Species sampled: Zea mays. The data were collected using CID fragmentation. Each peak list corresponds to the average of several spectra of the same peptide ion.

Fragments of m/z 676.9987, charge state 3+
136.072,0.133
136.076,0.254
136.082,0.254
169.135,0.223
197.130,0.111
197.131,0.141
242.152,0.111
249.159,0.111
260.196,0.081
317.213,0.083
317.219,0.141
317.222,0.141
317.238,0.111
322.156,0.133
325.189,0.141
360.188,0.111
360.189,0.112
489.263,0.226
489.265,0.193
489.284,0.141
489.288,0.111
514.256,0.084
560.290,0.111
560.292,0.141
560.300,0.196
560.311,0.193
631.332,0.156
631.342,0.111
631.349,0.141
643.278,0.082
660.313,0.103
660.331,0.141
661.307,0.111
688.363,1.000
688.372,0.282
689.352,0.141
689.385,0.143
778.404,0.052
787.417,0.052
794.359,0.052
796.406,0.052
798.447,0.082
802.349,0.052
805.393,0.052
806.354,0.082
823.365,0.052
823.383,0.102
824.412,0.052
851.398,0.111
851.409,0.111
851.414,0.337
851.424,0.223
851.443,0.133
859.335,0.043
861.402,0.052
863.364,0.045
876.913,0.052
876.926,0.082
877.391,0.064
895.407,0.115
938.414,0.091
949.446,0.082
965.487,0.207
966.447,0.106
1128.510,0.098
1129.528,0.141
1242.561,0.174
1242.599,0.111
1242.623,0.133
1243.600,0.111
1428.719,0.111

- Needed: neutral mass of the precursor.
  2027.974 Da [(m/z − 1.00728) × 3].

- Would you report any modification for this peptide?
  None to report.

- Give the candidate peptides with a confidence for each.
  GAIPVYWNYNYGAAGDGIK
Reliability: 0.99

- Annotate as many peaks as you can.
  136.076 = imm. Y, 242.152 = b3, 260.196 = y2, 317.219 = y3, 360.189 = PVY internal, 489.265 = y5, 560.300 = y6, 631.342 = y7, 660.313 = PVYWN internal, 688.363 = y8, 787.417 = b7, 823.383 = PVYWNY internal, 851.424 = y9, 965.487 = y10, 1128.510 = y11, 1242.561 = y12

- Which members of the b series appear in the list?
  b3 and b7.

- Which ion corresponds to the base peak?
  What appears at m/z 688.363 is y8, namely the last 8 residues (GAAGDGIK), charge 1+.

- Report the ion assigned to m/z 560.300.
  The peak at m/z 560.300 is the ion y6, which here means the last 6 residues (AGDGIK), charge 1+.

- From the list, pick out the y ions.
  y2, y3, y5, y6, y7, y8, y9, y10, y11 and y12.